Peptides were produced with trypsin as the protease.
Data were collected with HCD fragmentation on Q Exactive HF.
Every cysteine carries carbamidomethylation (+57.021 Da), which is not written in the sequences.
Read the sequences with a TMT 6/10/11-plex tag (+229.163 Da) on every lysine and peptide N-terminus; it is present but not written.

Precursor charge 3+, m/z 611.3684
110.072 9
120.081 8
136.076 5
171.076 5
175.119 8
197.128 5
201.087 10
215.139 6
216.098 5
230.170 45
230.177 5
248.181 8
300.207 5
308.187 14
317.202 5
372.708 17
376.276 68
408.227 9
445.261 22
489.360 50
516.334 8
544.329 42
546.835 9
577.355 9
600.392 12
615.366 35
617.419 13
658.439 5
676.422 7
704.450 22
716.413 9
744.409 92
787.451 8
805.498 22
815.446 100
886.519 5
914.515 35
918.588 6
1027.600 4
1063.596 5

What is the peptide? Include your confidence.
SQVAEAVLTSQLK, very strong, 99%

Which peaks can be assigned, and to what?
LT-H2O internal = 197.13, AE internal = 201.09, LT internal = 215.14, SQ internal = 216.10, whole tag = 230.17, b(1) = 317.20, y(1) = 376.28, b(2) = 445.26, y(2) = 489.36, a(3) = 516.33, b(3) = 544.33, y(3)-NH3 = 600.39, b(4) = 615.37, y(3) = 617.42, y(4) = 704.45, a(5) = 716.41, b(5) = 744.41, a(6) = 787.45, y(5) = 805.50, b(6) = 815.45, a(7) = 886.52, b(7) = 914.52, y(6) = 918.59, b(8) = 1027.60

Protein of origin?
Histidine--tRNA ligase, mitochondrial (HARS2, P49590), residues 35 to 47.

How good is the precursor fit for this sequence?
Using the theoretical m/z of 611.3680, one obtains an error of +0.7 ppm.

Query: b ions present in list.
b1, b2, b3, b4, b5, b6, b7 and b8.

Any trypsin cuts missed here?
Missed cleavages: none.